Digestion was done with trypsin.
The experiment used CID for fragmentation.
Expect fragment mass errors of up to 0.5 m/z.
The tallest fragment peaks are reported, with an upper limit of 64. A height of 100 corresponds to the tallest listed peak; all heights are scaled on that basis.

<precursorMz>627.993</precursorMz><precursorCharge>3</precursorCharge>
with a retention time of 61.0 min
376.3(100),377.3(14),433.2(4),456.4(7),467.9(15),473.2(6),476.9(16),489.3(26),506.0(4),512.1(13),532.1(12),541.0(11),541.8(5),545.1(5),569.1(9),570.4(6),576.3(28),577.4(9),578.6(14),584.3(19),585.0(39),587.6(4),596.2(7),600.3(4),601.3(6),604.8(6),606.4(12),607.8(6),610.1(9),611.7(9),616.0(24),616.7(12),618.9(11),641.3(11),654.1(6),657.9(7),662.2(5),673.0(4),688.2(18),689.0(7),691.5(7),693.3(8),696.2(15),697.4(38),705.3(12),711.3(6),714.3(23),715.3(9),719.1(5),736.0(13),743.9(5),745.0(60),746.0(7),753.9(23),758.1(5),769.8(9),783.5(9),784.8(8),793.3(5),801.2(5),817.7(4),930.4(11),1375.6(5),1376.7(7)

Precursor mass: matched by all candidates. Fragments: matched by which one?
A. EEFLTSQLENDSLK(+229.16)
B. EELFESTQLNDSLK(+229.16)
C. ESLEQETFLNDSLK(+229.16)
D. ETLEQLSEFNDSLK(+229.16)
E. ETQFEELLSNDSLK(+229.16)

D, ETLEQLSEFNDSLK(+229.16).

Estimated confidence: 99%
Matched peaks: 376.3 = y1; 745.0 = b13-H2O^2; 585.0 = y8^2; 697.4 = b12^2; 576.3 = y3; 489.3 = y2; 714.3 = b6; 753.9 = b13^2; 688.2 = b12-H2O^2; 476.9 = y6^2; 377.3 = y1+i; 705.3 = y10^2; 641.3 = y9^2; 930.4 = b8; 715.3 = b6+i; 577.4 = y3+i; 769.8 = y11^2; 691.5 = y4; 596.2 = b10^2; 473.2 = b4; 601.3 = b5; 1375.6 = b12-H2O; 801.2 = b7